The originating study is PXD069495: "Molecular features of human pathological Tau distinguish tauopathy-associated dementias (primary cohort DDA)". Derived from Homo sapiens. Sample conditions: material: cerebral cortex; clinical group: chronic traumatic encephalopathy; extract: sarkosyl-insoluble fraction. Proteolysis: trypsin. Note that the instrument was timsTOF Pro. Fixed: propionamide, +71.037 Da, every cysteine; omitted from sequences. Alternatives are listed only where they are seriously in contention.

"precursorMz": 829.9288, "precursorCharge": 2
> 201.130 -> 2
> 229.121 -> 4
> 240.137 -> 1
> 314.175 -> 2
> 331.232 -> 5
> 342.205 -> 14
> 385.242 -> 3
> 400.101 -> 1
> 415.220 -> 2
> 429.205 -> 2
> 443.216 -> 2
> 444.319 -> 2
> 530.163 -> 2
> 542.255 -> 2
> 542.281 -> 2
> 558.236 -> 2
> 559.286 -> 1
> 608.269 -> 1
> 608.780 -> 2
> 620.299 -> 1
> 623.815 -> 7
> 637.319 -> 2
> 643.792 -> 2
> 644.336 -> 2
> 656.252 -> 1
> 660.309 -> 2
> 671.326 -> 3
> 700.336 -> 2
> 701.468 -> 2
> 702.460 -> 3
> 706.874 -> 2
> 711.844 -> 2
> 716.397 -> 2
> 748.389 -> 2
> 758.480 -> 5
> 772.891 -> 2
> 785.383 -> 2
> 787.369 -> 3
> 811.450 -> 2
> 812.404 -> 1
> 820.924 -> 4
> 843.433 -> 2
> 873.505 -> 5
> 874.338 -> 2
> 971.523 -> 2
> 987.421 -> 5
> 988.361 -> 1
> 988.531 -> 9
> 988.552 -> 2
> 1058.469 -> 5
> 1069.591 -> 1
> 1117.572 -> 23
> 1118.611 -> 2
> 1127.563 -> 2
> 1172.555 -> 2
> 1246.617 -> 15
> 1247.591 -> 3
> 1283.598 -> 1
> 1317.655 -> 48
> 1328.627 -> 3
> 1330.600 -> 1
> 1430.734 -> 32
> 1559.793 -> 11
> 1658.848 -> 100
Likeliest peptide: VELAEEDDGEKIAIK
Conf.: 99%
Other candidates: none
PTMs: none
Elemental formula: C71H119N17O28
Theoretical neutral mass: 1657.8410 Da
Error: +1.2 ppm
Intensity explained: 80%
Cleavages seen: 12 of 14
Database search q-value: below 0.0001
From protein: Serine/threonine-protein kinase WNK1 (WNK1, Q9H4A3)
Peak assignments:
> 201.130 -> 2 (?)
> 229.121 -> 4 (b2)
> 240.137 -> 1 (?)
> 314.175 -> 2 (?)
> 331.232 -> 5 (y3)
> 342.205 -> 14 (b3)
> 385.242 -> 3 (?)
> 400.101 -> 1 (?)
> 415.220 -> 2 (?)
> 429.205 -> 2 (?)
> 443.216 -> 2 (int(ELAE))
> 444.319 -> 2 (y4)
> 530.163 -> 2 (?)
> 542.255 -> 2 (?)
> 542.281 -> 2 (b5)
> 558.236 -> 2 (?)
> 559.286 -> 1 (y10^2)
> 608.269 -> 1 (b11^2)
> 608.780 -> 2 (?)
> 620.299 -> 1 (?)
> 623.815 -> 7 (y11^2)
> 637.319 -> 2 (?)
> 643.792 -> 2 (?)
> 644.336 -> 2 (?)
> 656.252 -> 1 (?)
> 660.309 -> 2 (?)
> 671.326 -> 3 (b6)
> 700.336 -> 2 (b13^2)
> 701.468 -> 2 (y6)
> 702.460 -> 3 (?)
> 706.874 -> 2 (y13-H2O^2)
> 711.844 -> 2 (?)
> 716.397 -> 2 (?)
> 748.389 -> 2 (?)
> 758.480 -> 5 (y7)
> 772.891 -> 2 (?)
> 785.383 -> 2 (?)
> 787.369 -> 3 (?)
> 811.450 -> 2 (?)
> 812.404 -> 1 (?)
> 820.924 -> 4 (p-H2O^2)
> 843.433 -> 2 (?)
> 873.505 -> 5 (y8)
> 874.338 -> 2 (?)
> 971.523 -> 2 (y9-NH3)
> 987.421 -> 5 (?)
> 988.361 -> 1 (?)
> 988.531 -> 9 (y9)
> 988.552 -> 2 (?)
> 1058.469 -> 5 (?)
> 1069.591 -> 1 (?)
> 1117.572 -> 23 (y10)
> 1118.611 -> 2 (?)
> 1127.563 -> 2 (?)
> 1172.555 -> 2 (?)
> 1246.617 -> 15 (y11)
> 1247.591 -> 3 (?)
> 1283.598 -> 1 (?)
> 1317.655 -> 48 (y12)
> 1328.627 -> 3 (b12)
> 1330.600 -> 1 (?)
> 1430.734 -> 32 (y13)
> 1559.793 -> 11 (y14)
> 1658.848 -> 100 (p)